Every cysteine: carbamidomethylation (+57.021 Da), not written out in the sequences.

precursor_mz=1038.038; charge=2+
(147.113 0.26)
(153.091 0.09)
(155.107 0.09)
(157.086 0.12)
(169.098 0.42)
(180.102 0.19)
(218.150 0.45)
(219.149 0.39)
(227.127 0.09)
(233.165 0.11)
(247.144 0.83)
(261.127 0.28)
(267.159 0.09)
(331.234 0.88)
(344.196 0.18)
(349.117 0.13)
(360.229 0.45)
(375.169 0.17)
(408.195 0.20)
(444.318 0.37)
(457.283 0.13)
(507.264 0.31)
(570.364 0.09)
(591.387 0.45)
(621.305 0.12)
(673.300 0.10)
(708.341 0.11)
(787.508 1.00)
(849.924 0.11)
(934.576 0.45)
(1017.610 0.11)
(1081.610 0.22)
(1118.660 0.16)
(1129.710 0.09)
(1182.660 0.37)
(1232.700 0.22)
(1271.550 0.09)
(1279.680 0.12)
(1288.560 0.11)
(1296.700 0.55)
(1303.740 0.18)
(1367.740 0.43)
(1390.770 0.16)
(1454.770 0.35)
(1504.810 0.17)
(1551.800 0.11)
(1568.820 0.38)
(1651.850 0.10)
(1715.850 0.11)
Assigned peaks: y1 at 147.113; y2 at 218.150; y3 at 331.234; y4 at 444.318; y5 at 591.387; y7 at 787.508; y8 at 934.576; y9 at 1081.610; y10 at 1182.660; y11 at 1296.700; y12 at 1367.740; y13 at 1454.770; y14 at 1568.820; y15 at 1715.850; b2 at 247.144; b3 at 360.229; b4 at 507.264; b5 at 621.305; b6 at 708.341; b11 at 1288.560; y9-CH4SO at 1017.610; y10-CH4SO at 1118.660; y11-CH4SO at 1232.700; y11-NH3 at 1279.680; y12-CH4SO at 1303.740; y13-CH4SO at 1390.770; y14-CH4SO at 1504.810; y14-NH3 at 1551.800; y15-CH4SO at 1651.850; b11-NH3 at 1271.550; a2 at 219.149; IM[+15.9949] internal at 261.127; FPV internal at 344.196; M[+15.9949]NS internal at 349.117; IM[+15.9949]N internal at 375.169; FIM[+15.9949] internal at 408.195; PVFI internal at 457.283; PVFIL internal at 570.364
Candidates, best first: {"VFIM[+15.9949]NSANTM[+15.9949]FPVFILAK": "confident"}
Formula: C97H151N21O25S2 | Intensity explained: 88% | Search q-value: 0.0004 | Precursor neutral mass: 2074.061 Da | Residues whose order the peaks leave open: V1-F2, P12-V13

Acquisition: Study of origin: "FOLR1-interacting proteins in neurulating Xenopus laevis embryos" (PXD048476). Sample: Xenopus laevis. Protease: trypsin. The mass spectrometer used for acquisition was Q Exactive.